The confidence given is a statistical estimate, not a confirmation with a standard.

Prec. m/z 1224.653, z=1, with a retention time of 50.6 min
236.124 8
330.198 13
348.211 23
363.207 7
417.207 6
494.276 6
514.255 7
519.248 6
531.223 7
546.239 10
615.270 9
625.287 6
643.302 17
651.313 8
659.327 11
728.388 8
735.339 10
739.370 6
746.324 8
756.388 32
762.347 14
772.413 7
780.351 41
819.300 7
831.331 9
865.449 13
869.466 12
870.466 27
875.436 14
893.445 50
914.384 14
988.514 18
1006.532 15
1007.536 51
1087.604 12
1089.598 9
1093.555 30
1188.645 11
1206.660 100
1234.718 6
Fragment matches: 1087.604 y10, 348.211 b3, 651.313 b6, 780.351 b7, 893.445 b8, 1006.532 b9, 1093.555 b10, 772.413 y7-H2O, 762.347 b7-H2O, 875.436 b8-H2O, 988.514 b9-H2O, 865.449 a8, 1206.660 prec-H2O, 417.207 int ISSE, 514.255 int PISSE, 643.302 int PISSEE
Sequences that fit:
#1 HPISSEELLSL	0.99
Modifications: none; Calculated mass: 1223.6398 Da; Matched intensity: 56%; Cleavages seen: 7 of 10; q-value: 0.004; Protein: Protein C-ets-1 (ETS1, P14921); Protein positions: 189-199; Observed mass: 1223.646 Da

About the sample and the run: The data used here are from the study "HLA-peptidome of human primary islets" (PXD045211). organism=Homo sapiens. Recorded for this sample: material: pancreatic islets; clinical group: non-diabetic donor; treatment: none (untreated); extract: HLA class I-bound peptides (W6/32 immunoprecipitation). The spectra come from peptides that were not subjected to protease digestion. Acquired on timsTOF SCP.